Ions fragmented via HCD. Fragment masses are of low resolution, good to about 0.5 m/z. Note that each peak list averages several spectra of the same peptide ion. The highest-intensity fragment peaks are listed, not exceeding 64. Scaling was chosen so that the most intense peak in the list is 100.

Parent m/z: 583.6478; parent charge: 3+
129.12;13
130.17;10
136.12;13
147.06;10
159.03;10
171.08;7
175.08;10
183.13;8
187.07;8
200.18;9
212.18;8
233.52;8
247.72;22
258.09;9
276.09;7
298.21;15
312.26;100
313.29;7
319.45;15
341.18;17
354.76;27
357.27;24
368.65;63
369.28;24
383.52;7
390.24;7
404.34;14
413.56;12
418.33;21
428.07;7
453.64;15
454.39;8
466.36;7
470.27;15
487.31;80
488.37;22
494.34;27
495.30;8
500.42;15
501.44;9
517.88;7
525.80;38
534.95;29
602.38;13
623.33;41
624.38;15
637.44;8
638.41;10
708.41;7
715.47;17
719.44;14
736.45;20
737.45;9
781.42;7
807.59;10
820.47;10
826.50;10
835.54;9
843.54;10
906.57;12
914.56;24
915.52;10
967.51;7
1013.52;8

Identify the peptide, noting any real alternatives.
{"RSIHELVAQIDPNEK": 0.99}

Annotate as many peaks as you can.
147.06: y1
276.09: y2
390.24: y3
487.31: y4
602.38: y5
715.47: y6
843.54: y7
914.56: y8
1013.52: y9
357.27: b3
494.34: b4
247.72: b4^2
623.33: b5
312.26: b5^2
736.45: b6
368.65: b6^2
835.54: b7
418.33: b7^2
906.57: b8
517.88: b9^2
470.27: y4-NH3
719.44: b6-NH3
466.36: a4
708.41: a6
129.12: a1 or y1-H2O
488.37: y4+i
495.30: b4+i
624.38: b5+i
915.52: y8+i

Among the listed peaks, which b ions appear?
b3, b4, b5, b6, b7, b8 and b9.

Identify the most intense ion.
m/z 312.26 is due to b5^2, that is, the first 5 residues (RSIHE), charge 2+.

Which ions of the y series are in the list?
y1, y2, y3, y4, y5, y6, y7, y8 and y9.